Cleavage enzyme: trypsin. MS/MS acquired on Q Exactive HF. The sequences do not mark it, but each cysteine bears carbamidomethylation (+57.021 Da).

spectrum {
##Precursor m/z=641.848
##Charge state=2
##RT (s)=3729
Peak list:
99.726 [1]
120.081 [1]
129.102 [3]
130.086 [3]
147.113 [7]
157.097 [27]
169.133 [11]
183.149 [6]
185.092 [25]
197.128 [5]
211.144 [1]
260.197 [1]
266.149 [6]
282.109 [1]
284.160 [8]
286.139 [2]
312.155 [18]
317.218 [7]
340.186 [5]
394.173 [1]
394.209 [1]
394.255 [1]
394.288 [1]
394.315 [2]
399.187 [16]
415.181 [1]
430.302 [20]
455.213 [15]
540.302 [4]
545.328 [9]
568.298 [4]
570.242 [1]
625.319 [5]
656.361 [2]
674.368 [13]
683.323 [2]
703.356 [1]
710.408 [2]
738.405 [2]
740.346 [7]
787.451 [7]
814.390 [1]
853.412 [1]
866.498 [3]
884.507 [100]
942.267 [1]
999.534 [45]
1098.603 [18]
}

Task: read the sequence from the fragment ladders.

The precursor appears at m/z 641.848 with charge 2+; its neutral mass is 1281.681 Da.

Starting from water plus a proton (19.018), the y series reads from the C-terminus:
y1 147.113: +128.095 = K
y2 260.197: +113.084 = L/I
y3 317.218: +57.021 = G
y4 430.302: +113.084 = L/I
y5 545.328: +115.026 = D
y6 674.368: +129.040 = E
y7 787.451: +113.083 = L/I
y8 884.507: +97.056 = P
y9 999.534: +115.027 = D
y10 1098.603: +99.069 = V
Going from the last y ion to the whole peptide (MH+): 184.09 = possibly P + S

b series, read from the N-terminus, starting from a proton (1.007):
b2 185.092: +184.085 = possibly P + S
b3 284.160: +99.068 = V
b4 399.187: +115.027 = D

What the steps support is {184.085}VDPLEDLGLK; they leave the rest open. I and L are not distinguished.

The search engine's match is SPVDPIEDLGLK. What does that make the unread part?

184.085 Da is SP, whose residues add up to 184.085.
Calculated mass 1281.682 Da; observed 1281.681 Da.

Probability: 99%
Fragment annotation: 884.507 (y8); 999.534 (y9); 157.097 (a2); 185.092 (b2); 430.302 (y4); 1098.603 (y10); 312.155 (int(PVD)); 399.187 (b4); 455.213 (int(DPIE)); 674.368 (y6); 169.133 (int(PV-CO)); 545.328 (y5); 284.160 (b3); 317.218 (y3); 787.451 (y7); 147.113 (y1); 266.149 (b3-H2O); 183.149 (int(PI-CO)); 197.128 (int(PV)); 625.319 (int(PIEDLG)); 340.186 (int(PIE)); 568.298 (int(PIEDL)); 130.086 (y1-NH3); 129.102 (y1-H2O); 866.498 (y8-H2O); 656.361 (y6-H2O); 286.139 (int(DLG)); 260.197 (y2); 211.144 (int(PI)); 415.181 (int(EDLG))